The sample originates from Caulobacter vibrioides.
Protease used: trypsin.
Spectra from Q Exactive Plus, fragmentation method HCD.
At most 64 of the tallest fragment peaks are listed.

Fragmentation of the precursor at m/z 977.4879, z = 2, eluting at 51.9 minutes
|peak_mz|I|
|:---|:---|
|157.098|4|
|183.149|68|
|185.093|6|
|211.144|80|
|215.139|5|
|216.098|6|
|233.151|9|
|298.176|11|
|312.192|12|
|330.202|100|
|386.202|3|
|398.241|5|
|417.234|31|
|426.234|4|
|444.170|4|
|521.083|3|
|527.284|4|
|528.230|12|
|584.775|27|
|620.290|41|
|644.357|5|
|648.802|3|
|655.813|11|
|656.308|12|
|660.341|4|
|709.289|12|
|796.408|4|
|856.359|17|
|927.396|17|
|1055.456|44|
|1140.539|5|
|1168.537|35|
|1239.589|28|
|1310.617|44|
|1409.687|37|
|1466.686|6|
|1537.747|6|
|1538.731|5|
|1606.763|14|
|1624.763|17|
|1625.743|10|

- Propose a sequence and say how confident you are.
  DADAAAGHFAQIAAVGASPIT, probability 0.99

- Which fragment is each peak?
  233.151 [y2], 330.202 [y3], 417.234 [y4], 644.357 [y7], 444.170 [b5], 709.289 [b8], 856.359 [b9], 927.396 [b10], 1055.456 [b11], 528.230 [b11 2+], 1168.537 [b12], 584.775 [b12 2+], 1239.589 [b13], 620.290 [b13 2+], 1310.617 [b14], 655.813 [b14 2+], 1409.687 [b15], 1466.686 [b16], 1537.747 [b17], 1624.763 [b18], 215.139 [y2-H2O], 312.192 [y3-H2O], 527.284 [y6-H2O], 1606.763 [b18-H2O], 1140.539 [a12], 157.098 [internal-VG], 183.149 [internal-PI-CO], 185.093 [internal-SP], 211.144 [internal-PI], 216.098 [internal-GAS], 298.176 [internal-SPI], 656.308 [b14 2+ isotope]